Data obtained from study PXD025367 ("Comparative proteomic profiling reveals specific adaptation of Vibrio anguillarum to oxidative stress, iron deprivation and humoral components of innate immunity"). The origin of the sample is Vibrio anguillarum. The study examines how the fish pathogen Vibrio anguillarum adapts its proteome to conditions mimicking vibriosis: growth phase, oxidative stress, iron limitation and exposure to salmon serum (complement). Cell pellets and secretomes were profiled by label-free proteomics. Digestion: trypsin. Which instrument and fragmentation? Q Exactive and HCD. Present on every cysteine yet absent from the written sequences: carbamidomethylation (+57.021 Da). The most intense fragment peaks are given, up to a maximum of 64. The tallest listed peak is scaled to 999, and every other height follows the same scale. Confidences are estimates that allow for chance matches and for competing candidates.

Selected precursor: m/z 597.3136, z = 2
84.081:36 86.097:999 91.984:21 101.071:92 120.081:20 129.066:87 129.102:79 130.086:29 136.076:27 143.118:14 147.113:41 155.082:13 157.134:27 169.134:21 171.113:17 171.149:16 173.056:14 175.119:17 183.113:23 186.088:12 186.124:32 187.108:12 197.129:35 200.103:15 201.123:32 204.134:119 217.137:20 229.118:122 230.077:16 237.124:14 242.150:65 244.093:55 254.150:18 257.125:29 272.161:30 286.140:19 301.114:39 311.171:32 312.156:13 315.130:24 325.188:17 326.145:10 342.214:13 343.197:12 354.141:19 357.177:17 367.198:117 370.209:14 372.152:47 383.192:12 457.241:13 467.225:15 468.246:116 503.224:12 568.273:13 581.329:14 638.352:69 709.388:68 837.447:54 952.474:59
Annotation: 147.113 [y1] | 204.134 [y2] | 367.198 [y3] | 468.246 [y4] | 581.329 [y5] | 638.352 [y6] | 709.388 [y7] | 837.447 [y9] | 952.474 [y10] | 129.066 [b2] | 242.150 [b3] | 357.177 [b4] | 129.102 [y1-H2O] | 130.086 [y1-NH3] | 186.124 [y2-H2O] | 187.108 [y2-NH3] | 467.225 [b6-H2O] | 101.071 [a2] | 143.118 [int GI-CO] | 171.113 [int GI] | 173.056 [int DG] | 200.103 [int GAA] | 201.123 [int ID-CO] | 229.118 [int ID] | 244.093 [int DGA] | 254.150 [int GIT-H2O] | 257.125 [int GAAG] | 272.161 [int GIT] | 286.140 [int IDG] | 315.130 [int DGAA] | 343.197 [int AGIT] | 84.081 [imm K-NH3] | 86.097 [imm L/I] | 136.076 [imm Y]
Best candidate: GAIDGAAGITYGK (confident, 99%)
Modified residues: none | Monoisotopic mass: 1192.6088 Da | Precursor error: +3.2 ppm | Explained intensity: 83% | Backbone bonds with an ion: 10 of 12 | Residues whose order the peaks leave open: G1-A2, G5-A6